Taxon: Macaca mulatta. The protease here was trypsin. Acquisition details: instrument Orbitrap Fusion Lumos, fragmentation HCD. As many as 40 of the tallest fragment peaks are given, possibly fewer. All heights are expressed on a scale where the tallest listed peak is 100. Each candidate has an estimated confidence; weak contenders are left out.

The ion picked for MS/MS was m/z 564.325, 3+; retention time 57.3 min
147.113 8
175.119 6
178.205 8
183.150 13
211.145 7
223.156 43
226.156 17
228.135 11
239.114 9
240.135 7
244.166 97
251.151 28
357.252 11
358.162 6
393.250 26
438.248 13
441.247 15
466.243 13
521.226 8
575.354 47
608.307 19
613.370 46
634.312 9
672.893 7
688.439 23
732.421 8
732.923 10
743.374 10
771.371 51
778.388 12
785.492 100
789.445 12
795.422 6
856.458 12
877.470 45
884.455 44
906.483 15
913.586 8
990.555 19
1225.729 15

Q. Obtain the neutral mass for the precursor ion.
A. 1689.953 Da; that is (m/z − 1.00728) times 3.

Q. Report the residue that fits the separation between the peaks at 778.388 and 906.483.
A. They sit 128.095 apart, and that matches lysine (K) (residue mass 128.095).

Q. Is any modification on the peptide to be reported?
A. Modifications to report: none.

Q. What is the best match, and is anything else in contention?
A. INTHPSQKPLSITVR
Conf.: high

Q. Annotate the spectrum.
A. y1+ +R 175.12 | y5+ 575.35 | y6+ +L 688.44 | y7+ +P 785.49 | y7++ 393.25 | y8+ +K 913.59 | y11+ +PSQ 1225.73 | y11++ 613.37 | y13++ +TH 732.42 | y14++ +N 789.45 | b2+ +IN 228.14 | b4+ +TH 466.24 | b7+ +PSQ 778.39 | b8+ +K 906.48 | y12-H2O++ 672.89 | a4+ 438.25 | internal-PL-CO 183.15 | internal-PL 211.15 | internal-KP 226.16 | internal-TH 239.11 | internal-PSQK 441.25 | y13++ iso1 732.92

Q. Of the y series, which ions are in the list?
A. y1, y5, y6, y7, y8, y11, y13 and y14.

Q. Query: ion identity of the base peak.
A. The identity of the m/z 785.492 peak is y7+: the last 7 residues (PLSITVR), charge 1+.